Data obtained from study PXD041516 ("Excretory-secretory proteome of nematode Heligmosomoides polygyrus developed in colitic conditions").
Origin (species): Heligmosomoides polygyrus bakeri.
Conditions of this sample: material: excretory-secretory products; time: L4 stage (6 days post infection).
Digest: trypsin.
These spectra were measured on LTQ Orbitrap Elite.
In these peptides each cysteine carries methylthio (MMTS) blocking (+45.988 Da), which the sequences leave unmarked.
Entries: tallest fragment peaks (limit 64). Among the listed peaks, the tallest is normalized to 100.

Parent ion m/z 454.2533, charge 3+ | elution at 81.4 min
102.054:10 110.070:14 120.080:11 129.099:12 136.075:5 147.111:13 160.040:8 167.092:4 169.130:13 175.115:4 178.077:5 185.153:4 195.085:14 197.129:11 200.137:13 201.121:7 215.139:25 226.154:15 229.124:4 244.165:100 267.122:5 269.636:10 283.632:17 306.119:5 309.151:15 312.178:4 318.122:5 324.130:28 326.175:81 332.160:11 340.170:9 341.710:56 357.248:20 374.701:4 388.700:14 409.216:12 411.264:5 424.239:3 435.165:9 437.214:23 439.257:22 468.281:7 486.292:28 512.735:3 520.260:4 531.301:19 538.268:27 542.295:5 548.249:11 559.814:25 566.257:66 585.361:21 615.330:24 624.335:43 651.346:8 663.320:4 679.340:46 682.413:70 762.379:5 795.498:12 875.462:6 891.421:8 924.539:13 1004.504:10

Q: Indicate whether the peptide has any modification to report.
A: Negative.

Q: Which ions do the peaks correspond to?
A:
ion	m/z
y1 +K	147.111
y2 +P	244.165
y3 +L	357.248
y4 +E	486.292
y5 +V	585.361
y6 +P	682.413
y6(2+)	341.710
y7 +L	795.498
y8 +E	924.539
y9(2+) +H	531.301
y10(2+) +G	559.814
y11(2+) +E	624.335
b4	437.214
b5 +E	566.257
b5(2+)	283.632
b6 +L	679.340
b6(2+)	340.170
b7(2+) +P	388.700
b8 +V	875.462
b9 +E	1004.504
y2-18	226.154
y4-18	468.281
y11-18(2+)	615.330
b5-18	548.249
a2	215.139
a4	409.216
a6	651.346
internal-PV	197.129
internal-EGH-18	306.119
internal-EGH	324.130
internal-ELPV	439.257
imm E	102.054
imm H	110.070

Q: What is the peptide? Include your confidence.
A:
1. LEGHELPVELPK - 0.99

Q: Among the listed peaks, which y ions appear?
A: y1, y2, y3, y4, y5, y6, y7, y8, y9, y10 and y11.

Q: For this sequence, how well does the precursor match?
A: The calculated m/z is 454.2539, so the error is -1.3 ppm.

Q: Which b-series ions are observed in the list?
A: b4, b5, b6, b7, b8 and b9.